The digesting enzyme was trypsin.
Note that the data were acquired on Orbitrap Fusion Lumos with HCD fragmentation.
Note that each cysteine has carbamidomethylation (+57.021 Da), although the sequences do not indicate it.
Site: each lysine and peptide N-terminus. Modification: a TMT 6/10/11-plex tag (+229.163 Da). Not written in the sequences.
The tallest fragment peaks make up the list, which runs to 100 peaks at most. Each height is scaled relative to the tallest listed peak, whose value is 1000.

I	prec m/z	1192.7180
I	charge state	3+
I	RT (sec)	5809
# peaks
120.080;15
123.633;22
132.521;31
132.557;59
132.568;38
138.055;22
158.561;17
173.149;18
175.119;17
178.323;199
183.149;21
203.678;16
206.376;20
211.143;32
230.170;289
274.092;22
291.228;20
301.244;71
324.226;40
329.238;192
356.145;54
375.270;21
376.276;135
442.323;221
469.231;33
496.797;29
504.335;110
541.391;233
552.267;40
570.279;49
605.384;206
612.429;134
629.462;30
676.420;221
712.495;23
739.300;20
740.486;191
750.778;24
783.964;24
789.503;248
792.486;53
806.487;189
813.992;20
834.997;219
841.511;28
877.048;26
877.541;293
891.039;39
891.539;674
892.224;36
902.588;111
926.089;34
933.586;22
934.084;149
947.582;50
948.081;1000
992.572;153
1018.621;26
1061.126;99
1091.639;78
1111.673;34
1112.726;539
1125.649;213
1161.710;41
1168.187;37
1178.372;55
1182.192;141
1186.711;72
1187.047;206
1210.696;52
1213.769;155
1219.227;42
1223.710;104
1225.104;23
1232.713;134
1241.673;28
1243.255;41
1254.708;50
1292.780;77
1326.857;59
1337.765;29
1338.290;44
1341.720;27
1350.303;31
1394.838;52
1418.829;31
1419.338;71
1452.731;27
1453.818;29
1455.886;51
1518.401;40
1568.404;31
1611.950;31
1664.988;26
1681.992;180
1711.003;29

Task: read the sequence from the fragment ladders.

The precursor at m/z 1192.7180, charge 3+, has a neutral mass of 3575.132 Da.

y series, read from the C-terminus, starting from water plus a proton (19.018):
y1 376.276: +357.258 = K(+229.16)
y2 504.335: +128.059 = Q
y3 605.384: +101.049 = T
y4 676.420: +71.036 = A
y5 789.503: +113.083 = L/I
y6 902.588: +113.085 = L/I
y8 1112.726: +210.138 = tentatively L/I + P, order unknown
y9 1213.769: +101.043 = T
y10 1326.857: +113.088 = L/I
y11 1455.886: +129.029 = E
y13 1681.992: +226.106 = tentatively E + P, order unknown
From the end of the y ladder to the whole peptide (MH+): 1894.15 = an unresolved gap

Starting from a proton (1.007), the b series reads from the N-terminus:
b1 329.238: +328.231 = V with the terminal +229.16
b2 442.323: +113.085 = L/I
b3 541.391: +99.068 = V
b4 612.429: +71.038 = A
b5 740.486: +128.057 = Q
b6 877.541: +137.055 = H
b7 992.572: +115.031 = D
b8 1091.639: +99.067 = V
b9 1254.708: +163.069 = Y
b10 1611.950: +357.242 = K(+229.16)

b 1611.950 plus y 1681.992 differs from the neutral mass plus two protons by 283.20 = an unresolved gap

Partial sequence: VLVAQHDVYK[283.20][226.106]ELT[210.138]LLATQK. I and L are not distinguished.

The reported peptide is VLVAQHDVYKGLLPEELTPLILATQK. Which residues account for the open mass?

Gap 283.20 -> GLL (283.190)
Gap 226.106 -> PE (226.095)
Gap 210.138 -> PL (210.137)
The whole peptide comes to 3575.131 Da, against 3575.132 measured.

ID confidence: 0.99
Annotated peaks: y1 at 376.276; y2 at 504.335; y3 at 605.384; y4 at 676.420; y5 at 789.503; y6 at 902.588; y8 at 1112.726; y9 at 1213.769; y10 at 1326.857; y11 at 1455.886; y13 at 1681.992; y18++ at 1243.255; y19++ at 1292.780; y20++ at 1350.303; y21++ at 1418.829; b1 at 329.238; b2 at 442.323; b3 at 541.391; b4 at 612.429; b5 at 740.486; b6 at 877.541; b7 at 992.572; b8 at 1091.639; b9 at 1254.708; b10 at 1611.950; b10++ at 806.487; b11++ at 834.997; b12++ at 891.539; b13++ at 948.081; b15++ at 1061.126; b16++ at 1125.649; b17++ at 1182.192; b18++ at 1232.713; y12-H2O++ at 783.964; b18-H2O++ at 1223.710; a1 at 301.244; a5 at 712.495; parent-H2O+++ at 1186.711; parent-NH3+++ at 1187.047; int LP-CO at 183.149; int LP at 211.143; int LLP at 324.226; int PEE at 356.145; int LPEE at 469.231; int PEELT at 570.279; whole tag at 230.170; y21++ isotope at 1419.338